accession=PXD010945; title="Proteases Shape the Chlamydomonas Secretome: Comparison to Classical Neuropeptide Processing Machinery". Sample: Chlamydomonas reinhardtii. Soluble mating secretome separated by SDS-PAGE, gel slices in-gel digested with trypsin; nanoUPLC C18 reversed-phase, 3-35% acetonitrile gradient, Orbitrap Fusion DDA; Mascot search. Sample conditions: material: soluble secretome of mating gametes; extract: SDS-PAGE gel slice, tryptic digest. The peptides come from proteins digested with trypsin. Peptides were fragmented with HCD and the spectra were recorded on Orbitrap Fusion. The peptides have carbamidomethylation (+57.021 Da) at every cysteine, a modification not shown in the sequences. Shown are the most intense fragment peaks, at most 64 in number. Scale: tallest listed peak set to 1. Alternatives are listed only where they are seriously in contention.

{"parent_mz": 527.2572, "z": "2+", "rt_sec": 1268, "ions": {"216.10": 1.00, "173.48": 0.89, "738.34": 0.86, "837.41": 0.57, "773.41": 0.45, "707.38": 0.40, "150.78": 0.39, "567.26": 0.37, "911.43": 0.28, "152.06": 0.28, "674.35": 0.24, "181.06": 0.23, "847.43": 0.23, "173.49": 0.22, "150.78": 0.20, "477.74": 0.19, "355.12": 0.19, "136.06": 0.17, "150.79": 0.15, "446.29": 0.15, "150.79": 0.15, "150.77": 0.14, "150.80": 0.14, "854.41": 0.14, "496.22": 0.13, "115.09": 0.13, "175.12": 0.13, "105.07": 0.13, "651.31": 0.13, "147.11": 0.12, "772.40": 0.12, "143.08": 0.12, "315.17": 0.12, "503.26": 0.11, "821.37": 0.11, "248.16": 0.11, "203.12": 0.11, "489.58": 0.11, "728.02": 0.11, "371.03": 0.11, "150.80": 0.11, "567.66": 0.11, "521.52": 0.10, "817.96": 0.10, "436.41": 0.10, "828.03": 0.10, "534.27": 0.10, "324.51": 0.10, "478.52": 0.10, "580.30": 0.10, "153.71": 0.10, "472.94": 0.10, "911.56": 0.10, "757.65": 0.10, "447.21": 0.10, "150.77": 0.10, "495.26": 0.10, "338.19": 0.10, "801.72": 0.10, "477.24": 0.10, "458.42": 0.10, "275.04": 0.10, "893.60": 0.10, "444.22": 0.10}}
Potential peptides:
1. AAGM(ox)TCVVTK: 90%
Modified residues: oxidation on M4
Formula: C42H76N12O15S2
Intensity explained: 15%
Backbone bonds with an ion: 6 of 9
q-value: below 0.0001
Protein: Uncharacterized protein (CHLRE_03g206550v5, A8IX81)
Organism: Chlamydomonas reinhardtii
Order not shown by the fragments: T5-C6
Assignments:
a2+	115.09
b2+	143.08
y1+	147.11
y2+	248.16
y4+	446.29
y8-H2O++	447.21
parent-CH4SO++	495.26
y6+	707.38
y8-CH4SO+	847.43
y7+	854.41
y8+	911.43